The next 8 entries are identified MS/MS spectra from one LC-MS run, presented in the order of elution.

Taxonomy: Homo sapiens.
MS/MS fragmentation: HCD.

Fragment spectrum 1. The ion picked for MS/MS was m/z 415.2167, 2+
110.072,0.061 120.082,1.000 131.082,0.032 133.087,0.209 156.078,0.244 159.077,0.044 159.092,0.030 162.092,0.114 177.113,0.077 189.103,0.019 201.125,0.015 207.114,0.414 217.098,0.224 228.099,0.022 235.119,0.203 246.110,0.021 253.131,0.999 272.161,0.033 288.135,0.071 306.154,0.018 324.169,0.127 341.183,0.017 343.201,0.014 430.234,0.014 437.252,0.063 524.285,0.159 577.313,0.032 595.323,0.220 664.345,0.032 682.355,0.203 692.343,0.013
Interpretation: FSASLAPH [99%]
Fragment matches: y1 at 156.078; y2 at 253.131; y3 at 324.169; y4 at 437.252; y5 at 524.285; y6 at 595.323; y7 at 682.355; y2-H2O at 235.119; y6-H2O at 577.313; y7-H2O at 664.345; b2-H2O at 217.098; b3-H2O at 288.135; a2 at 207.114; int SA-CO at 131.082; int SA at 159.077; int SL at 201.125; int SAS-H2O at 228.099; int SAS at 246.110; int ASL at 272.161; int ASLA at 343.201; H immonium at 110.072; F immonium at 120.082

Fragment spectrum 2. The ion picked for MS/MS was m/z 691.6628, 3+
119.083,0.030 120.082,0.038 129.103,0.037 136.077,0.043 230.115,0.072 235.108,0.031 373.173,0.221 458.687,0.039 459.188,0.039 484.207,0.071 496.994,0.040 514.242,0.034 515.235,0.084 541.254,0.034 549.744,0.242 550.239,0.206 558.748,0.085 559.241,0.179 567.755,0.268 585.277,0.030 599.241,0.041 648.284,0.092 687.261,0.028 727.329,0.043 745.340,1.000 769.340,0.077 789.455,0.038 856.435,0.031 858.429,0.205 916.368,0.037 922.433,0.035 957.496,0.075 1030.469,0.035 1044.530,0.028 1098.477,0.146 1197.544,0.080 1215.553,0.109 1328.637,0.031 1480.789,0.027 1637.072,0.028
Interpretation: TQGDHMVM(ox)LSVIPGEAEDK [85%]
Fragment matches: y6 at 648.284; y7 at 745.340; y7(2+) at 373.173; y8 at 858.429; y9 at 957.496; y10 at 1044.530; y17(2+) at 922.433; b2 at 230.115; b7 at 769.340; b8 at 916.368; b8(2+) at 458.687; b9(2+) at 515.235; b10(2+) at 558.748; b11 at 1215.553; b12 at 1328.637; y1-H2O at 129.103; y7-H2O at 727.329; b10-H2O at 1098.477; b10-H2O(2+) at 549.744; b10-NH3(2+) at 550.239; b11-H2O at 1197.544; int PGEAE at 484.207; b8(2+) iso1 at 459.188

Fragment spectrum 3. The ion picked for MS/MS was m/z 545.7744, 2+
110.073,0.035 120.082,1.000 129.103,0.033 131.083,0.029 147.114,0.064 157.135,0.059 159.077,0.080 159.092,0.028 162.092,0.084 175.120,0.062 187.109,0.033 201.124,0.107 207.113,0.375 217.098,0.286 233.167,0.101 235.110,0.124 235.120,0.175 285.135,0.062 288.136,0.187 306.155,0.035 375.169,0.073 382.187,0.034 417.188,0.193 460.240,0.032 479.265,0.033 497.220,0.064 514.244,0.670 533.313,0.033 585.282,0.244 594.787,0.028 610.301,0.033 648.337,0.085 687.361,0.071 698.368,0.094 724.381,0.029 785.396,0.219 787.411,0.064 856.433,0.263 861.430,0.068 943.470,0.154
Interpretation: FSASLAPHFN [99%]
Fragment matches: y3 at 417.188; y4 at 514.244; y5 at 585.282; y6 at 698.368; y7 at 785.396; y8 at 856.433; y9 at 943.470; b2 at 235.110; y4-NH3 at 497.220; b2-H2O at 217.098; b3-H2O at 288.136; b4-H2O at 375.169; a2 at 207.113; int SA-CO at 131.083; int SA at 159.077; int SL at 201.124; int PH at 235.120; int HF at 285.135; int APH at 306.155; int PHF at 382.187; H immonium at 110.073; F immonium at 120.082

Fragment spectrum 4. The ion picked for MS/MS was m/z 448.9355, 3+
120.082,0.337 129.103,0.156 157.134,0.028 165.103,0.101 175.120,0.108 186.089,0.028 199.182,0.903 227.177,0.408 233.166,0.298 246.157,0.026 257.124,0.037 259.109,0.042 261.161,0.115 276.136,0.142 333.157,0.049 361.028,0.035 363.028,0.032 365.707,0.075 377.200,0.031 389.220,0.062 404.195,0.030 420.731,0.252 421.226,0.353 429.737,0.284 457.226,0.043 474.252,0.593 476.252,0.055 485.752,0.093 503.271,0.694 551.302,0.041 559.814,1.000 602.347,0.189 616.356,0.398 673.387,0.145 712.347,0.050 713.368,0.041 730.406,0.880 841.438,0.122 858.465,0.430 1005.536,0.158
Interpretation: ILLFQGAKPMAR [99%]
Fragment matches: y1 at 175.120; y2 at 246.157; y3 at 377.200; y4 at 474.252; y5 at 602.347; y6 at 673.387; y7 at 730.406; y7(2+) at 365.707; y8 at 858.465; y8(2+) at 429.737; y9 at 1005.536; y9(2+) at 503.271; y10(2+) at 559.814; y11(2+) at 616.356; b2 at 227.177; y4-NH3 at 457.226; y8-NH3 at 841.438; y8-NH3(2+) at 421.226; y10-NH3(2+) at 551.302; a2 at 199.182; int QG at 186.089; int LF-CO at 233.166; int QGA at 257.124; int LF at 261.161; int FQ at 276.136; int FQG at 333.157; int LFQ at 389.220; int FQGA at 404.195; F immonium at 120.082

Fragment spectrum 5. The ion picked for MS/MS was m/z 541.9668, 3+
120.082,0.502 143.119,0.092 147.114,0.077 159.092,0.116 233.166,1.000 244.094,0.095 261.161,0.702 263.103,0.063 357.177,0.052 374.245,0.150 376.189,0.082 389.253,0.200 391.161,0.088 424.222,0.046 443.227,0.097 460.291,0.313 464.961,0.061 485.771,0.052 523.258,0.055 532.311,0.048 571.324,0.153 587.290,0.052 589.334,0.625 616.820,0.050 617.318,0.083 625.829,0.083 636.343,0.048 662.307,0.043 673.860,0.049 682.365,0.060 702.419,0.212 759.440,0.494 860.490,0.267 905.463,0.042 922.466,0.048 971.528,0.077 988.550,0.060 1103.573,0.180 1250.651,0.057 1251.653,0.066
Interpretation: IFIFN(deam)QTGIEAKKN [98%]
Fragment matches: y3 at 389.253; y4 at 460.291; y5 at 589.334; y6 at 702.419; y7 at 759.440; y8 at 860.490; y9 at 988.550; y10 at 1103.573; y11 at 1250.651; y11(2+) at 625.829; b2 at 261.161; b3 at 374.245; b5 at 636.343; b8 at 922.466; b12(2+) at 682.365; y5-H2O at 571.324; y9-NH3 at 971.528; y9-H2O(2+) at 485.771; y11-H2O(2+) at 616.820; y11-NH3(2+) at 617.318; b12-NH3(2+) at 673.860; a2 at 233.166; int N(deam)Q at 244.094; int FN(deam) at 263.103; int IFN(deam) at 376.189; int FN(deam)Q at 391.161; int FIFN(deam) at 523.258; F immonium at 120.082; y11 iso1 at 1251.653

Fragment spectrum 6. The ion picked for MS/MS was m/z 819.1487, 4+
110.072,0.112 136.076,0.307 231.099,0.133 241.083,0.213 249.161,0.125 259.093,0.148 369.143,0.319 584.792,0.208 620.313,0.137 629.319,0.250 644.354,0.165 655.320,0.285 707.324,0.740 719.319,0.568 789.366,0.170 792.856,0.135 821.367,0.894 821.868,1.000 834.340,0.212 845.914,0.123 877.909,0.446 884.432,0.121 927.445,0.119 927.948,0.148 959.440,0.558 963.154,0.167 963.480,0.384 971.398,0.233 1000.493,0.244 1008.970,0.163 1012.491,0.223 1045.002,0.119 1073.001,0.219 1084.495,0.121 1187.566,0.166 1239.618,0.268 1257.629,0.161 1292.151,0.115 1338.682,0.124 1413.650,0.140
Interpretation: EEQPAHPLQVGAVYLGEEELLHDPM(ox)GQDR [90%]
Fragment matches: y6 at 719.319; y7 at 834.340; y8 at 971.398; y9 at 1084.495; y13(2+) at 792.856; y14(2+) at 821.367; y15(2+) at 877.909; y16(2+) at 959.440; y17(2+) at 1008.970; y19(2+) at 1073.001; y26(3+) at 963.154; b2 at 259.093; b7 at 789.366; b12 at 1257.629; b12(2+) at 629.319; y6-CH4SO at 655.320; y15-CH4SO(2+) at 845.914; y16-CH4SO(2+) at 927.445; b2-H2O at 241.083; b3-H2O at 369.143; b8-H2O at 884.432; b9-H2O at 1012.491; b11-H2O(2+) at 584.792; b12-H2O at 1239.618; b12-H2O(2+) at 620.313; b13-H2O at 1338.682; a2 at 231.099; int PAHPLQ at 644.354; H immonium at 110.072; Y immonium at 136.076; y14(2+) iso1 at 821.868; y16-CH4SO(2+) iso1 at 927.948; y26(3+) iso1 at 963.480

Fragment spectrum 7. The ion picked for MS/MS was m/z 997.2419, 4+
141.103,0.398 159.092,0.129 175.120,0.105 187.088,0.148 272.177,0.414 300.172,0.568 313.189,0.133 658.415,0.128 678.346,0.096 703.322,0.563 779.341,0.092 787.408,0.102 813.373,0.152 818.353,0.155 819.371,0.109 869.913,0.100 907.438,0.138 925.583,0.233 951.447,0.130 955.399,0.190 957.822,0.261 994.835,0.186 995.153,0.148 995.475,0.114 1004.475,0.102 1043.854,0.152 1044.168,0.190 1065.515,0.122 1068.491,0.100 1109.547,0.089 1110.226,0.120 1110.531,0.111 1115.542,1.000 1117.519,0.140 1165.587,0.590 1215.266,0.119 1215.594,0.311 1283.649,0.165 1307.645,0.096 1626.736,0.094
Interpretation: (ac)-SGRLWSEEQPAHPLQVGAVYLGEEELLHDPMGQDR [90%]
Fragment matches: y1 at 175.120; y6 at 703.322; y7 at 818.353; y8 at 955.399; y9 at 1068.491; y14(2+) at 813.373; y15(2+) at 869.913; y16(2+) at 951.447; y23(2+) at 1283.649; y26(3+) at 957.822; y30(3+) at 1115.542; y32(3+) at 1215.266; W immonium at 159.092; y32(3+) iso1 at 1215.594

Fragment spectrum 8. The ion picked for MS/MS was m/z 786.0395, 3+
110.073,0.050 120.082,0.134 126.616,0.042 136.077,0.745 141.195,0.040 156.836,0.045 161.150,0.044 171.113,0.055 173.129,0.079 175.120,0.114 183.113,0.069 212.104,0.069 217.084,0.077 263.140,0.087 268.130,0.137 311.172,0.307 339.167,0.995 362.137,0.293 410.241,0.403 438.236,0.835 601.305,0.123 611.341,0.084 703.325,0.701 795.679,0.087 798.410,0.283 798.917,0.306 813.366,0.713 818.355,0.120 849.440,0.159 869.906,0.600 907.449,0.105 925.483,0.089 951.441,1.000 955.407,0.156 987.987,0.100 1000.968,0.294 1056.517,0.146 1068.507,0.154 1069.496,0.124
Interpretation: QVGAVYLGEEELLHDPMGQDR [90%]
Fragment matches: y1 at 175.120; y6 at 703.325; y7 at 818.355; y8 at 955.407; y9 at 1068.507; y14(2+) at 813.366; y15(2+) at 869.906; y16(2+) at 951.441; y17(2+) at 1000.968; b3-NH3 at 268.130; b4-NH3 at 339.167; b5-NH3 at 438.236; b6-NH3 at 601.305; int AV at 171.113; int VY at 263.140; H immonium at 110.073; Y immonium at 136.077